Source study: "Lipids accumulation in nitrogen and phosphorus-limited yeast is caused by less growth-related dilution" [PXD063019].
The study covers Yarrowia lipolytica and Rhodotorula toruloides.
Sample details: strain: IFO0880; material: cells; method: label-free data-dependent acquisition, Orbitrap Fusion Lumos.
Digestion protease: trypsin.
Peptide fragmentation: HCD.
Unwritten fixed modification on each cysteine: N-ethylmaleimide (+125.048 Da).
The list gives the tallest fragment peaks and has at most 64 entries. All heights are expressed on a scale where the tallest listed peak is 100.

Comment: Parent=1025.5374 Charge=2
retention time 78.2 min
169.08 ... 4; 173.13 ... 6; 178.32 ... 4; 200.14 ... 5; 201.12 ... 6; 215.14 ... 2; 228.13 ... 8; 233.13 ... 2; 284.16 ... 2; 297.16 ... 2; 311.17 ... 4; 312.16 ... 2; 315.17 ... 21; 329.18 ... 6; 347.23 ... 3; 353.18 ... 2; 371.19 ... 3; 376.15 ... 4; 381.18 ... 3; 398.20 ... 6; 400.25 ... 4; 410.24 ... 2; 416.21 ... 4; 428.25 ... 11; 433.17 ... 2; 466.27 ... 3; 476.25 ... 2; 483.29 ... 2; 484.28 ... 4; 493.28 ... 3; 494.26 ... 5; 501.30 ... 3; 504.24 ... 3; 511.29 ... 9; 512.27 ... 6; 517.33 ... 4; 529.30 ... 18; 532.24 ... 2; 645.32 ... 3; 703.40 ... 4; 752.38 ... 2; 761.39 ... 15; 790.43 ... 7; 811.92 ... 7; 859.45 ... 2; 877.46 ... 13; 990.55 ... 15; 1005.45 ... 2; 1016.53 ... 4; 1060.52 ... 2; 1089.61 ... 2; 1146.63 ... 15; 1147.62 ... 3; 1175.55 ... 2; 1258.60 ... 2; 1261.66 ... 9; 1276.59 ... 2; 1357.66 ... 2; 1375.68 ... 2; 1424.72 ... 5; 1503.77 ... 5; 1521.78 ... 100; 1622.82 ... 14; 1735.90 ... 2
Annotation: 347.23 is y3 +TVK, 517.33 is y5 +GL, 703.40 is y7 +GE, 790.43 is y8 +S, 877.46 is y9 +S, 990.55 is y10 +L, 1089.61 is y11 +V, 1146.63 is y12 +G, 1261.66 is y13 +D, 1424.72 is y14 +Y, 1521.78 is y15 +P, 761.39 is y15(2+), 1622.82 is y16 +T, 811.92 is y16(2+), 1735.90 is y17 +L, 201.12 is b2 +SL, 315.17 is b3 +N, 428.25 is b4 +L, 529.30 is b5 +T, 1060.52 is b10, 859.45 is y9-H2O, 1503.77 is y15-H2O, 752.38 is y15-H2O(2+), 297.16 is b3-H2O, 410.24 is b4-H2O, 511.29 is b5-H2O, 512.27 is b5-NH3, 173.13 is a2, 400.25 is a4, 501.30 is a5, 1016.53 is precursor-H2O(2+), 200.14 is internal-LN-CO, 215.14 is internal-LT, 228.13 is internal-LN, 311.17 is internal-NLT-H2O, 329.18 is internal-NLT, 376.15 is internal-PYD, 433.17 is internal-PYDG, 532.24 is internal-PYDGV, 645.32 is internal-PYDGVL
Peptide matches:
1) SLNLTPYDGVLSSGEGLTVK 0.99
Modifications: none
Molecular formula: C90H148N22O32
Calculated monoisotopic mass: 2049.0630 Da
Precursor mass error: -1.3 ppm
Intensity explained: 84%
Bond coverage: 14 of 19
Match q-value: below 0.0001
Observed mass: 2049.060 Da
Order not shown by the fragments: S1-L2, G14-E15, G16-L17, T18-K20